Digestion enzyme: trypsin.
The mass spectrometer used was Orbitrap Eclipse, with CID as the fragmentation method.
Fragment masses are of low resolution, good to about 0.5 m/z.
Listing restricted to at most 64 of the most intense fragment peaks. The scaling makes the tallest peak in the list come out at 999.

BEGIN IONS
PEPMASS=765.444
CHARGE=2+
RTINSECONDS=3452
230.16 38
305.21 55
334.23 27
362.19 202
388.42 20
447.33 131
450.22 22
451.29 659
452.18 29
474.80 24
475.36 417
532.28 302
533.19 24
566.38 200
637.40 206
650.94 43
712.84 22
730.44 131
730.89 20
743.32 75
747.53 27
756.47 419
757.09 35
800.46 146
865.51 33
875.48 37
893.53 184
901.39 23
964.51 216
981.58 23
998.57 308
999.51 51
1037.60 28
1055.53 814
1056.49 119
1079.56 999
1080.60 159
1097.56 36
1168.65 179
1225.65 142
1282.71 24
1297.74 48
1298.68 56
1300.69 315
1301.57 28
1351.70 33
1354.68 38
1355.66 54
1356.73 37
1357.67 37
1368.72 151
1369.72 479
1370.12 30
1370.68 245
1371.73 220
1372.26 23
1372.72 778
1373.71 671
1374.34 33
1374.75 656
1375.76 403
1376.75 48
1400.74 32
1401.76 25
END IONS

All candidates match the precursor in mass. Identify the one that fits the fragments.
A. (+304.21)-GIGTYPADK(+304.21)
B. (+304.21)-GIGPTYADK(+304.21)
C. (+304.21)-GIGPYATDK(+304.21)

Choice B, (+304.21)-GIGPTYADK(+304.21).

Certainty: secure, 99%
Peak labels:
- y1, 451.29
- y2, 566.38
- y3, 637.40
- y4, 800.46
- y5, 901.39
- y6, 998.57
- y7, 1055.53
- y8, 1168.65
- b1, 362.19
- b2, 475.36
- b3, 532.28
- b5, 730.44
- b6, 893.53
- b7, 964.51
- b8, 1079.56
- y6-NH3, 981.58
- y7-H2O, 1037.60
- b6-H2O, 875.48
- a1, 334.23
- a2, 447.33
- a6, 865.51
- prec-H2O^2, 756.47
- y1 iso1, 452.18
- b3 iso1, 533.19
- y6 iso1, 999.51
- y7 iso1, 1056.49
- b8 iso1, 1080.60